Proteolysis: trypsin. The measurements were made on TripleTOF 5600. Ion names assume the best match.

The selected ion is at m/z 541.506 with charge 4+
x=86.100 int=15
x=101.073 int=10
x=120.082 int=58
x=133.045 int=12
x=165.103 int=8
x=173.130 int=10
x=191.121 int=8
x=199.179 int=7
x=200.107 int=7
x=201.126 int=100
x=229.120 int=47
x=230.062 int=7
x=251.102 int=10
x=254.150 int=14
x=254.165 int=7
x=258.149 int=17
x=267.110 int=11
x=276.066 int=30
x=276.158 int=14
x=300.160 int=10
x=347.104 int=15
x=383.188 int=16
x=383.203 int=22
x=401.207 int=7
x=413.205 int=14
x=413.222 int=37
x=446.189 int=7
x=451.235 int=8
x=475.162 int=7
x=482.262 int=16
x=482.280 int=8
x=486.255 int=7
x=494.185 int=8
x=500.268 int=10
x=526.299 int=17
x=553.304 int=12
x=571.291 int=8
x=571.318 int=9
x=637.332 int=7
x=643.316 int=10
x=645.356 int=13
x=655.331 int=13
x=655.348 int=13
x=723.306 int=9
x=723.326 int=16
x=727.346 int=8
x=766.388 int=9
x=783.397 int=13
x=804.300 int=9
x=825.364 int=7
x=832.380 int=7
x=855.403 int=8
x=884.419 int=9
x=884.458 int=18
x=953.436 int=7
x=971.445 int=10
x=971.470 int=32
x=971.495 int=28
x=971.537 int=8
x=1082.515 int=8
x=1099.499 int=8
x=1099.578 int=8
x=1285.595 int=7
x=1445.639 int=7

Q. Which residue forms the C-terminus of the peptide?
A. Lysine (K).

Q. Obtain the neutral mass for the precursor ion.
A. 2161.995 Da, which is the difference m/z − 1.00728 multiplied by 4.

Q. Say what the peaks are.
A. a2 = 201.13; Imm-F = 120.08; b2 = 229.12; y3 = 413.22; y8 = 971.47; int(C(+57.02)D) = 276.07; y6-H2O++ = 383.20; y7 = 884.46; y2-H2O = 258.15; y4 = 526.30; b5-H2O = 482.26; y12++ = 723.33; b4-H2O = 383.19; int(C(+57.02)DA) = 347.10; y2 = 276.16; y5 = 655.35; y6 = 783.40; b6-H2O = 553.30; Imm-C(cam) = 133.05; int(HE) = 267.11; y11++ = 643.32; b5 = 500.27; b3 = 300.16; y6-NH3 = 766.39; b6 = 571.32; y9-NH3 = 1082.52; int(STQE) = 446.19; y14++ = 832.38; y11 = 1285.60; y12 = 1445.64; b4 = 401.21; y5-H2O = 637.33; y8++ = 486.26; int(C(+57.02)DAQ) = 475.16

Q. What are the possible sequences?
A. DLATVAFC(+57.02)DAQSTQEIHEK (prob. 0.99)

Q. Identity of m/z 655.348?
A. Assignment for m/z 655.348: y5, i.e. the last 5 residues (EIHEK), charge 1+.

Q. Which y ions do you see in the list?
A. y2, y3, y4, y5, y6, y7, y8, y11, y12 and y14.

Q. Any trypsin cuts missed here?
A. The peptide contains none.